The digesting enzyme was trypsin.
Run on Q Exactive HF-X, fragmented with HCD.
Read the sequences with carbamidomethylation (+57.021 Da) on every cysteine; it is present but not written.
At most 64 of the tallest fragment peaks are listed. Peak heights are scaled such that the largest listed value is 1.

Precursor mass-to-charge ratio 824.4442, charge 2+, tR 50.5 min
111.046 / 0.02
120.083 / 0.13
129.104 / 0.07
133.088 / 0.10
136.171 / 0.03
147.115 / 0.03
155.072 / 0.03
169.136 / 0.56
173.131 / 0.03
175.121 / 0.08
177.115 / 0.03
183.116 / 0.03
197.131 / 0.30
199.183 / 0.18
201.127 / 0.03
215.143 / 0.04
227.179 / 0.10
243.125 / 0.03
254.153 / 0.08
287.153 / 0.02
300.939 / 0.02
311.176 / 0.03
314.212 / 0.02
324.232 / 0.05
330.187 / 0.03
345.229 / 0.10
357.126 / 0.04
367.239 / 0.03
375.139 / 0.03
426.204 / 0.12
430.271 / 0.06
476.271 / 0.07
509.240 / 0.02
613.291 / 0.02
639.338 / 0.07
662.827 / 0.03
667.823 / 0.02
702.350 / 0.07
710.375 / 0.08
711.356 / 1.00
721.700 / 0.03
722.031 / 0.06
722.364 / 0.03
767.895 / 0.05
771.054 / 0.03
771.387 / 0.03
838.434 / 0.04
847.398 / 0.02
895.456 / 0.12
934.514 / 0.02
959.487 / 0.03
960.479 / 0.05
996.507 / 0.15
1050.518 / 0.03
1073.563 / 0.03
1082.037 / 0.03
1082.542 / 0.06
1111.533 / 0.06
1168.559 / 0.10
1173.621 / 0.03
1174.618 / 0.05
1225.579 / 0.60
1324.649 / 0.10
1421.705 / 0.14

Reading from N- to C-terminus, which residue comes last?
R, arginine.

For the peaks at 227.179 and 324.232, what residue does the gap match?
Observed 97.053, residue mass 97.053, matched to proline (P).

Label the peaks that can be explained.
  169.136 int PV-CO
  175.121 y1
  197.131 int PV
  199.183 a2
  227.179 b2
  254.153 int PVG
  311.176 int PVGG
  324.232 b3
  345.229 y3
  367.239 int LPVG
  426.204 int PVGGD
  476.271 y4
  613.291 y12++
  639.338 y5
  662.827 y13++
  702.350 y14-H2O++
  710.375 y6
  711.356 y14++
  767.895 y15++
  838.434 y7
  895.456 y8
  996.507 y9
  1111.533 y10
  1168.559 y11
  1225.579 y12
  1324.649 y13
  1421.705 y14

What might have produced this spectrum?
1. LLPVGGDTGQAYMGIR (confidence 99%)

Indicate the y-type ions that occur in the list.
y1, y3, y4, y5, y6, y7, y8, y9, y10, y11, y12, y13, y14 and y15.

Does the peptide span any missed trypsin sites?
Missed sites: 0.

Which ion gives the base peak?
m/z 711.356: y14++, the last 14 residues (PVGGDTGQAYMGIR), charge 2+.

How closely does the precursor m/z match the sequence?
The calculated m/z equals 824.4298; accordingly, the error equals +17.5 ppm.